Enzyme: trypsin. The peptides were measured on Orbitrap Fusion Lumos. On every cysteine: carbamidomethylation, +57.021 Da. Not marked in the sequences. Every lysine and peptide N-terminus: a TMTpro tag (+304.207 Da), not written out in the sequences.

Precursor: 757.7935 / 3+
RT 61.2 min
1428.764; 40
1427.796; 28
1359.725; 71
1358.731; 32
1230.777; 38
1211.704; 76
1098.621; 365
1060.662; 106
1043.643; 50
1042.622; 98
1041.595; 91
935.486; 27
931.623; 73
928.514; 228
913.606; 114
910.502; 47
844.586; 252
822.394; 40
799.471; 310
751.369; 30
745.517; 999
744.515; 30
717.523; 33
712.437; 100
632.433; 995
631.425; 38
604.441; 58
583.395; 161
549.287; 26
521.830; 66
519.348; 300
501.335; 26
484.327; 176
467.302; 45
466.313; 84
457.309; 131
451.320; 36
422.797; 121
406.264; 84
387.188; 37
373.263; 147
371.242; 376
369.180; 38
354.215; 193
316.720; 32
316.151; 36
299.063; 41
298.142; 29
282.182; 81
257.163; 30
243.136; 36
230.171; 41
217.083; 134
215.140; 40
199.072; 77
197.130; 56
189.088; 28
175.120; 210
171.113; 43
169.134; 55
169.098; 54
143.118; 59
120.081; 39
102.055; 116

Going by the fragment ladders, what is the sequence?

The uncharged mass of the precursor at m/z 757.7935 (3+) is 2270.359 Da.

The y ladder begins at 19.018 (water plus a proton) and is read from the C-terminus:
y1 175.120: +156.102 = R
y3 371.242: +196.122 = a gap consistent with P + V
y4 484.327: +113.085 = L/I
y5 583.395: +99.068 = V
y6 712.437: +129.042 = E
y7 799.471: +87.034 = S
y8 928.514: +129.043 = E
y9 1041.595: +113.081 = L/I
y10 1098.621: +57.026 = G
y11 1211.704: +113.083 = L/I
Final y -> MH+: 1059.66 = a gap, not read here

The b ions, taken from the N-terminus, build up from a proton (1.007):
b1 406.264: +405.257 = T with the terminal +304.21
b2 519.348: +113.084 = L/I
b3 632.433: +113.085 = L/I
b4 745.517: +113.084 = L/I
b5 844.586: +99.069 = V
b6 931.623: +87.037 = S
b7 1060.662: +129.039 = E
b9 1230.777: +170.115 = a gap consistent with A + V, or G + L/I

Together the steps give TLLLVSELGLESEVL[196.122 Da]R, with each open stretch written as its mass. Any L could be I.

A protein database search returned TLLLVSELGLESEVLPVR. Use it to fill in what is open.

The gap of 196.122 is PV, calculated 196.121.
Peptide mass: 2270.342 Da (calculated).

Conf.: 0.99
Annotated peaks: 102.055 -> immonium E; 143.118 -> internal-LG-CO; 169.134 -> internal-PV-CO; 171.113 -> internal-LG; 175.120 -> y1; 189.088 -> internal-SE-CO; 197.130 -> internal-PV; 199.072 -> internal-SE-H2O; 215.140 -> internal-EL-CO; 217.083 -> internal-SE; 243.136 -> internal-EL; 257.163 -> y2-NH3; 298.142 -> internal-VSE-H2O; 316.151 -> internal-VSE; 354.215 -> y3-NH3; 371.242 -> y3; 387.188 -> internal-SELG; 406.264 -> b1; 466.313 -> y4-H2O; 467.302 -> y4-NH3; 484.327 -> y4; 501.335 -> b2-H2O; 519.348 -> b2; 583.395 -> y5; 604.441 -> a3; 632.433 -> b3; 712.437 -> y6; 717.523 -> a4; 745.517 -> b4; 799.471 -> y7; 844.586 -> b5; 910.502 -> y8-H2O; 913.606 -> b6-H2O; 928.514 -> y8; 931.623 -> b6; 1041.595 -> y9; 1060.662 -> b7; 1098.621 -> y10; 1211.704 -> y11; 1230.777 -> b9